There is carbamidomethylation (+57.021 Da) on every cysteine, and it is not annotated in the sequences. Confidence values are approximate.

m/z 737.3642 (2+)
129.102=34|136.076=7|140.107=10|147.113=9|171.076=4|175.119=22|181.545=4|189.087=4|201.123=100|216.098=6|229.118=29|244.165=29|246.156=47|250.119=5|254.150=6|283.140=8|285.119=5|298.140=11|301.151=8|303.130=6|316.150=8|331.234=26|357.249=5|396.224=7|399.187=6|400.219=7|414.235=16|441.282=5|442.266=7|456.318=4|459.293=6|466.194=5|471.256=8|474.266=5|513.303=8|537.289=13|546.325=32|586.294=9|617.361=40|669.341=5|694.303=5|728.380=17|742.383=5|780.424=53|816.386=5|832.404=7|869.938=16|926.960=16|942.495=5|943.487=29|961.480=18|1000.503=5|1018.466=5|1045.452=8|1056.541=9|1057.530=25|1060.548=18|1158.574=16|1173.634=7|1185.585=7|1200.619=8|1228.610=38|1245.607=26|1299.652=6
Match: DISTNYYASQK[Propionyl]K
Confidence: high
Calculated mass: 1472.7147 Da | Precursor error: -0.6 ppm | Share of listed intensity explained: 56% | Bonds covered: 10 of 11 | Organism: Homo sapiens | Neutral mass: 1472.714 Da
Ions assigned: 147.11 is y1; 331.23 is y2; 459.29 is y3; 546.33 is y4; 617.36 is y5; 780.42 is y6; 943.49 is y7; 1057.53 is y8; 1158.57 is y9; 1245.61 is y10; 229.12 is b2; 316.15 is b3; 694.30 is b6; 129.10 is y1-H2O; 441.28 is y3-H2O; 442.27 is y3-NH3; 298.14 is b3-H2O; 399.19 is b4-H2O; 201.12 is a2; 171.08 is int. ST-H2O; 189.09 is int. ST; 216.10 is int. TN; 285.12 is int. STN-H2O; 303.13 is int. STN; 400.22 is int. SQK[Propionyl]; 466.19 is int. STNY; 471.26 is int. ASQK[Propionyl]; 136.08 is imm(Y)

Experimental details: Species listed for the study: Escherichia coli and Homo sapiens. Recorded for this sample: strain: A549; material: cells; treatment: no fixation; dose: 1 mM labeling reagent; time: 30 min labeling; medium: Ham's F-12K with 10% FBS. Proteolytic enzyme: trypsin. The mass spectrometer used was Orbitrap Eclipse, with HCD as the fragmentation method.